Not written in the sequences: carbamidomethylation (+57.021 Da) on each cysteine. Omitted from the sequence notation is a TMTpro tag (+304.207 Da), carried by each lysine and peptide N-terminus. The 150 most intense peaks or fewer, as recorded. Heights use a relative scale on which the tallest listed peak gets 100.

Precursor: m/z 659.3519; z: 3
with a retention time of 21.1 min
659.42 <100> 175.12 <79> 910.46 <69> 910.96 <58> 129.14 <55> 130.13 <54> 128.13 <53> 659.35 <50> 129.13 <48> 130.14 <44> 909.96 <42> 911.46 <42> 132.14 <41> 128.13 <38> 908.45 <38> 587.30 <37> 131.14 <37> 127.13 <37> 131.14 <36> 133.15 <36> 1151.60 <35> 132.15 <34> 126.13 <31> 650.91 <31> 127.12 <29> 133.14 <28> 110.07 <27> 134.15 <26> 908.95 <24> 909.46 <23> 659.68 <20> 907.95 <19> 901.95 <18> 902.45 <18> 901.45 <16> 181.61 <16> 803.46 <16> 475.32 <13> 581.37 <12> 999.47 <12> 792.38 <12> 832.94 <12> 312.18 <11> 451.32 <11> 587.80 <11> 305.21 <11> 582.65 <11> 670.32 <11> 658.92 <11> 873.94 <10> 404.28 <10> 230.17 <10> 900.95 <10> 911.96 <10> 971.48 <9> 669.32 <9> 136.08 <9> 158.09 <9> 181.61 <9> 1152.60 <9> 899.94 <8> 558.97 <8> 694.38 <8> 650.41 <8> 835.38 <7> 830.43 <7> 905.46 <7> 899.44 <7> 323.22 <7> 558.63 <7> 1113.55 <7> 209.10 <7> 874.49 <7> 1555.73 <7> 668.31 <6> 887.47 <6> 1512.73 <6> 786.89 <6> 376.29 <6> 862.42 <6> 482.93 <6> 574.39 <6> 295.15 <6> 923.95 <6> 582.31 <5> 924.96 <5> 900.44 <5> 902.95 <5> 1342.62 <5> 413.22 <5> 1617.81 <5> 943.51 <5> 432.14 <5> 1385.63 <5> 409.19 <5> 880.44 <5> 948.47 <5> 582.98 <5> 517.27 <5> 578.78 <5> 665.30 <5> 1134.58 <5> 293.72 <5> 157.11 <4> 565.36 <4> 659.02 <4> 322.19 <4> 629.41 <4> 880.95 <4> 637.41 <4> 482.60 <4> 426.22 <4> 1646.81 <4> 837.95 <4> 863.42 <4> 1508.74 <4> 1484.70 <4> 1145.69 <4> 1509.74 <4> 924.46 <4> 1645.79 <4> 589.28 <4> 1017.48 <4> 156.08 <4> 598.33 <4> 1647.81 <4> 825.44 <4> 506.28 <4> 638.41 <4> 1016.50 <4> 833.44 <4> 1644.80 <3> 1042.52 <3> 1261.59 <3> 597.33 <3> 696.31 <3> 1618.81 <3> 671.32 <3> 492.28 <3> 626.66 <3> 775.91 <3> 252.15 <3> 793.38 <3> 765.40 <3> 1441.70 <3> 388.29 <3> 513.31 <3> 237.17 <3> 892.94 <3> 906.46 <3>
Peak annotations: y1 +R at 175.12, y2 +H at 312.18, y3 +N at 426.22, y4 +Y at 589.28, y6 +LQ at 830.43, y7 +L at 943.51, y9 +AH at 1151.60, y13^2 at 786.89, b1 +V at 404.28, b2 +A at 475.32, b3 +V at 574.39, b5 +ND(+21.98) at 825.44, b7^2 +AH at 517.27, b10^2 +LLQ at 694.38, b11^2 +Y at 775.91, b12^2 +N at 832.94, y1-H2O at 157.11, y1-NH3 at 158.09, y3-NH3 at 409.19, y9-NH3 at 1134.58, y11-NH3 at 1385.63, y12-NH3 at 1484.70, y13-NH3 at 1555.73, b7-NH3 at 1016.50, a1 at 376.29, prec^3 at 659.35, int(AHL) at 322.19, Imm-H at 110.07, Imm-Y at 136.08, intact tag at 305.21, reporter at 126.13, reporter at 127.12, reporter at 127.13, reporter at 128.13, reporter at 128.13, reporter at 129.13, reporter at 129.14, reporter at 130.13, reporter at 130.14, reporter at 131.14, reporter at 131.14, reporter at 132.14, reporter at 132.15, reporter at 133.14, reporter at 133.15, reporter at 134.15, prec^3 13C at 659.68, b12^2 13C at 833.44, y9 13C at 1152.60
Putative IDs:
1. VAVNDAHLLQYNHR with a sodium ion in place of a proton (+21.982 Da) (unlocalised) | 0.90
Taxon: Homo sapiens
Observed mass: 1975.034 Da

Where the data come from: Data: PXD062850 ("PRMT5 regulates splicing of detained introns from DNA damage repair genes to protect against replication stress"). Organism: Homo sapiens. Sample details: material: Merkel cell carcinoma cells. Digested with trypsin. For these measurements the instrument was Orbitrap Eclipse and fragmentation was done by HCD.